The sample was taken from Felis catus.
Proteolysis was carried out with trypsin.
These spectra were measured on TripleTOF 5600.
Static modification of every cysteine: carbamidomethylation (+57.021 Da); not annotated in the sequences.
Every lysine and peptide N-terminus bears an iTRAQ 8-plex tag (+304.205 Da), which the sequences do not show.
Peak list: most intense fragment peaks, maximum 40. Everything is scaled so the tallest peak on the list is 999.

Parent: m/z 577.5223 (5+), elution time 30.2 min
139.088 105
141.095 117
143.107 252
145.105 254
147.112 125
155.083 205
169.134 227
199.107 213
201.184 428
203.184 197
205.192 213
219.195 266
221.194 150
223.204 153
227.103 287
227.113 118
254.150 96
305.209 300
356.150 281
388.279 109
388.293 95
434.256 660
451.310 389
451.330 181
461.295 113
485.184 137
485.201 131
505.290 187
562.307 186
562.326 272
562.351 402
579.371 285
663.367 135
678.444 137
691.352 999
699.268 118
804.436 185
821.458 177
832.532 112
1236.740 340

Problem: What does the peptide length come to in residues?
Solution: Residue count: 18.

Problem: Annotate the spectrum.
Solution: 451.310: y1 +K, 579.371: y2 +Q, 678.444: y3 +V, 832.532: y5 +GP, 434.256: b1 +E, 505.290: b2 +A, 562.307: b3 +G, 691.352: b4 +E, 804.436: b5 +L, 1236.740: b6 +K, 562.351: y2-17, 199.107: int(PE-28), 227.103: int(PE), 254.150: int(VGP), 485.184: int(PEEE), 305.209: intact tag

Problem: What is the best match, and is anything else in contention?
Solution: EAGELKPEEEMTVGPVQK (0.99)

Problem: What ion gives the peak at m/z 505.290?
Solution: The peak at m/z 505.290 is b2: the first 2 residues (EA), charge 1+.

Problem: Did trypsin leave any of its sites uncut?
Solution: No.

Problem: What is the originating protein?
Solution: Coatomer subunit beta (COPB1, A0ABI7YNT6), residues 496 to 513.

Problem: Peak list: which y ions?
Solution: y1, y2, y3 and y5.